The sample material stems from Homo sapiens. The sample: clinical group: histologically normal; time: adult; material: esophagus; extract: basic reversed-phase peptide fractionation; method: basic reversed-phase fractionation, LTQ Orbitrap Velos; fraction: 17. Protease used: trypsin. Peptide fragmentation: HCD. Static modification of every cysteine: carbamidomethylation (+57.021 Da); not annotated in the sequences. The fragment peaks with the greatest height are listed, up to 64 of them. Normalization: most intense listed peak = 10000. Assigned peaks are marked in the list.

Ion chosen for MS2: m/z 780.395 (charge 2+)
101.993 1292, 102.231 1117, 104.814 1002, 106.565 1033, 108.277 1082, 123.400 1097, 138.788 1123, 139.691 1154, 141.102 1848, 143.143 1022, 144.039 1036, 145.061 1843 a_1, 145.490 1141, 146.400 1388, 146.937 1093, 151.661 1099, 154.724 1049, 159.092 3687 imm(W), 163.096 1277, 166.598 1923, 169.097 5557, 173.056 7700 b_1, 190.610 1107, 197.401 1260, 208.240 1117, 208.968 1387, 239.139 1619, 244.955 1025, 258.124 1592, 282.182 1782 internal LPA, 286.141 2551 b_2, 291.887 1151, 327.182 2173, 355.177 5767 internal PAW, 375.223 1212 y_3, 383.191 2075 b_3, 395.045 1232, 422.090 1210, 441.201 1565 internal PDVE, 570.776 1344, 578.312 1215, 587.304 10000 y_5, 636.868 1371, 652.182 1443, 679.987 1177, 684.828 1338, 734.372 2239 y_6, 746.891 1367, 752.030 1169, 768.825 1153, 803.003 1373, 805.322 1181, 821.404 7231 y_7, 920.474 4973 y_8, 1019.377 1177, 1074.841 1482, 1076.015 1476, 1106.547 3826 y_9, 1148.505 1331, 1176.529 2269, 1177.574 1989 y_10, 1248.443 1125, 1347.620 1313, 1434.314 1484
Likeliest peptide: [Carbamyl]-ELPAWVSFPDVEK [very high, 99%]
Molecular formula: C73H106N16O22; Monoisotopic mass: 1558.7668 Da; Explained intensity: 46%; Backbone bonds with an ion: 9 of 12; Protein match: Extended synaptotagmin-1 (ESYT1, Q9BSJ8); Position in protein: 126-138; Protein's organism: Homo sapiens; Neutral mass: 1558.775 Da; Order not fixed by the main ion series: P9-D10, V11-K13